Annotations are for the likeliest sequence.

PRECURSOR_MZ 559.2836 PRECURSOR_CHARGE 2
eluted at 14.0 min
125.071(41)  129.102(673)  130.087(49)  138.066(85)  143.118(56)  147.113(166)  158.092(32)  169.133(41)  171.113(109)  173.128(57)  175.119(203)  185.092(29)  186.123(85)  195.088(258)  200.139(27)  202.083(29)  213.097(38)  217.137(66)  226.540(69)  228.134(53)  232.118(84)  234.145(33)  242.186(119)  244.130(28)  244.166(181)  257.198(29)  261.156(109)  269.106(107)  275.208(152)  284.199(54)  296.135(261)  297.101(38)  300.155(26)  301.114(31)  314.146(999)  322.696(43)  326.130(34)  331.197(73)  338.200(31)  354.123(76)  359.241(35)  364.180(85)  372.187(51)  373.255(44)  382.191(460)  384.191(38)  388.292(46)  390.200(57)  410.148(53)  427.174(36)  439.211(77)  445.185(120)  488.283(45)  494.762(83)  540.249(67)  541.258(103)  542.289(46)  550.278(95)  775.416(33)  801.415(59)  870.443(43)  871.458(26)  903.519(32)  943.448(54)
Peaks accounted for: 158.092 y1-NH3 | 175.119 y1 | 322.696 y5++ | 359.241 y3 | 488.283 y4 | 494.762 y8++ | 550.278 p-H2O++ | 870.443 y7-NH3 | 943.448 b8
ID: ETNEREIAR
Certainty: fairly confident, 90%
Modifications: none
Molecular formula: C44H76N16O18
Theoretical neutral mass: 1116.5523 Da
Error: +0.3 ppm
Explained intensity: 10%
Backbone bonds with an ion: 5 of 8

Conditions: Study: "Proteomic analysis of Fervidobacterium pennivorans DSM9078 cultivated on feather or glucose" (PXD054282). organism=Fervidobacterium pennivorans DSM 9078. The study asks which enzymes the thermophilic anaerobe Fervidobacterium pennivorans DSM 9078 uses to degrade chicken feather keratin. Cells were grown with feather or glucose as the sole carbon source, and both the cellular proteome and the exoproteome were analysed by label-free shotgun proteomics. Sample details: strain: DSM 9078; genome: CP003260. The protein sample was treated with trypsin for digestion. Spectrometer: Orbitrap Exploris 480.